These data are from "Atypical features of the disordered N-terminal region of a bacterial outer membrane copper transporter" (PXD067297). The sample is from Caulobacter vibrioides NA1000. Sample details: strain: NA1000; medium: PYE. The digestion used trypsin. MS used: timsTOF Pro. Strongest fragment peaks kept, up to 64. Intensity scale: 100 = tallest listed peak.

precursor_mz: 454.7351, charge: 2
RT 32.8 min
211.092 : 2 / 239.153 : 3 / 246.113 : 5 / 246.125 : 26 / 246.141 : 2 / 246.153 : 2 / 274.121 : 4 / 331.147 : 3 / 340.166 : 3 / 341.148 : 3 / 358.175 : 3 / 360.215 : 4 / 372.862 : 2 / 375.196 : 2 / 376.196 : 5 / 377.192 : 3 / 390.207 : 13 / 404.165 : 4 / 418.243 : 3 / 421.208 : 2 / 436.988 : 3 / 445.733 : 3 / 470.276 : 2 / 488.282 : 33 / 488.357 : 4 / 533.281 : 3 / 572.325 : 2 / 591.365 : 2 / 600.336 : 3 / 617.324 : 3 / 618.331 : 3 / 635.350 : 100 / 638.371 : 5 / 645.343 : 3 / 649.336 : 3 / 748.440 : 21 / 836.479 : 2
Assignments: a2 = 246.125, y2 = 246.153, b2 = 274.121, y3-17 = 358.175, y3 = 375.196, parent-18^2 = 445.733, y4-18 = 470.276, y4 = 488.282, y5-17 = 618.331, y5 = 635.350, y6 = 748.440
Best candidate: C[Carbamidomethyl]LFLEAR - 0.99
Molecular formula: C40H65N11O11S
Theoretical neutral mass: 907.4586 Da
Error: -3.2 ppm
Cleavages seen: 5 of 6
Observed mass: 907.456 Da